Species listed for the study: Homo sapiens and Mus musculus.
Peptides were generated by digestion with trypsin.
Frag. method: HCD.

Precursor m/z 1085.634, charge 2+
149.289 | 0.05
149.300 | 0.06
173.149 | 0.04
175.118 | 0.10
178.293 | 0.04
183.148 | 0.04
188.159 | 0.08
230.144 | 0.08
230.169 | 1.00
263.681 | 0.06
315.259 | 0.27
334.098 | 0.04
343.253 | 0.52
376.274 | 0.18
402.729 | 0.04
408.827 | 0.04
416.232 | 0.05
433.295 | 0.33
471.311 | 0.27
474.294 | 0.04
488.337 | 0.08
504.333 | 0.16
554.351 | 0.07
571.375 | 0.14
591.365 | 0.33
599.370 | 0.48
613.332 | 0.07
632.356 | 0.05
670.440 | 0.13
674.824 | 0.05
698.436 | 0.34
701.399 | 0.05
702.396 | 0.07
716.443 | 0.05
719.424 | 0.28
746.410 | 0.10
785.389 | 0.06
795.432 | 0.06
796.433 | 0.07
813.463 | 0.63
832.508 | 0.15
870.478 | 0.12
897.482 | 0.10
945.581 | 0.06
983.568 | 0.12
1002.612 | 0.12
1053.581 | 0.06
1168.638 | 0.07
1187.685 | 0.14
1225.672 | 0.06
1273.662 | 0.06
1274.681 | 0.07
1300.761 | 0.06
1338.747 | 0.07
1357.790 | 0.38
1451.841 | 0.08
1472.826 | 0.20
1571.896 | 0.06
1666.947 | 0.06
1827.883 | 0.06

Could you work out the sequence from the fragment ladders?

The precursor, m/z 1085.634 with charge state 2+, has neutral mass 2169.253 Da.

y ladder, read from the C-terminal end, beginning with water plus a proton (19.018):
y1 376.274: +357.256 = K(+229.16)
y2 433.295: +57.021 = G
y3 504.333: +71.038 = A
y4 591.365: +87.032 = S
y5 719.424: +128.059 = Q
y6 832.508: +113.084 = L/I
y7 945.581: +113.073 = L/I
y8 1002.612: +57.031 = G
y10 1187.685: +185.073 = possibly A + N, or G + Q (order not shown)
y11 1300.761: +113.076 = L/I
y12 1357.790: +57.029 = G
y13 1472.826: +115.036 = a gap consistent with D
y14 1571.896: +99.070 = V
From the last y ion to the whole peptide (MH+): 598.36 = a stretch of undetermined residues

The b ions, taken from the N-terminus, build up from a proton (1.007):
b1 343.253: +342.246 = L/I with the terminal +229.16
b2 471.311: +128.058 = Q
b3 599.370: +128.059 = Q
b4 698.436: +99.066 = V
b5 813.463: +115.027 = a gap consistent with D
b6 870.478: +57.015 = G
b7 983.568: +113.090 = L/I
b9 1168.638: +185.070 = possibly A + N, or G + Q (order not shown)
b10 1225.672: +57.034 = G
b11 1338.747: +113.075 = L/I
b12 1451.841: +113.094 = L/I
b14 1666.947: +215.106 = possibly N + T, or Q + S (order not shown)
Step from the final b ion to the whole peptide (MH+ - H2O): 485.30 = possibly K(+229.16) + Q (order not shown)

What the steps support is [+229.1629]-LQQV[115.027 Da]GL[185.070 Da]GLLQSAGK[+229.1629]; they leave the rest open. L = Leu or Ile.

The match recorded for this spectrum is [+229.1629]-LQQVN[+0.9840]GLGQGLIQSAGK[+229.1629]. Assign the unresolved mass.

N[+0.9840] weighs 115.027, for the gap of 115.027.
GQ weighs 185.080, for the gap of 185.070.
Peptide mass: 2169.252 Da (calculated).

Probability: 0.99
Labelled peaks: 230.169 whole tag; 315.259 a1; 343.253 b1; 376.274 y1; 433.295 y2; 471.311 b2; 504.333 y3; 571.375 a3; 591.365 y4; 599.370 b3; 670.440 a4; 698.436 b4; 702.396 y5-NH3; 719.424 y5; 796.433 b5-NH3; 813.463 b5; 832.508 y6; 870.478 b6; 945.581 y7; 983.568 b7; 1002.612 y8; 1168.638 b9; 1187.685 y10; 1225.672 b10; 1300.761 y11; 1338.747 b11; 1357.790 y12; 1451.841 b12; 1472.826 y13; 1571.896 y14; 1666.947 b14